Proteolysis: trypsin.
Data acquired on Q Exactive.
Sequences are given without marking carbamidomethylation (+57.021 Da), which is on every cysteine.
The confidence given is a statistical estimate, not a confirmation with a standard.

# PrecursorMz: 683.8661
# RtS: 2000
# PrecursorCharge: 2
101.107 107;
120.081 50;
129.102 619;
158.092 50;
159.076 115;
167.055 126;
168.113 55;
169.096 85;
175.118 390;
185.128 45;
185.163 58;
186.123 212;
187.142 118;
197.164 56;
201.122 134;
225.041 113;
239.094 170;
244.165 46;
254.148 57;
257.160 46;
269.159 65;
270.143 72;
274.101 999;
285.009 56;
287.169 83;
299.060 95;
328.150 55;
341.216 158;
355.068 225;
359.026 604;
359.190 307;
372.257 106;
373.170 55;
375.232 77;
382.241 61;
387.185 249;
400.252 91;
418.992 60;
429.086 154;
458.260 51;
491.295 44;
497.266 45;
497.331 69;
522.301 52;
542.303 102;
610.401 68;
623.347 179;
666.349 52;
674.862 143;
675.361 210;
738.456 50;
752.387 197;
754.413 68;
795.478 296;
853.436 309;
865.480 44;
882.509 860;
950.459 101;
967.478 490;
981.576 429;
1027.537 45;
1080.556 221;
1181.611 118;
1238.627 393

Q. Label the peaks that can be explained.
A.
mz,ion
967.478,y8
1238.627,y11
175.118,y1
853.436,y7
1080.556,y9
186.123,b2
675.361,p-NH3²⁺
752.387,y6
623.347,y5
674.862,p-H2O²⁺
1181.611,y10
101.107,a1
372.257,a4
950.459,y8-NH3
400.252,b4
169.096,b2-NH3
287.169,b3
375.232,y3
270.143,b3-NH3
269.159,b3-H2O
382.241,b4-H2O
168.113,b2-H2O
522.301,y4
158.092,y1-NH3
120.081,imm F
257.160,y2-NH3
497.266,b5-NH3

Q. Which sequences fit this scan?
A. KGTLNTETFTVR
Confidence: 99%
Looks chimeric with: TGDIVSGQIRPPK, 2+, precursor 684.38. Ions: b2 159.076, y2 244.165, b3 274.101, y3 341.216, b4 387.185, y5 610.401, y6 738.456, y7 795.478, y8 882.509, y9 981.576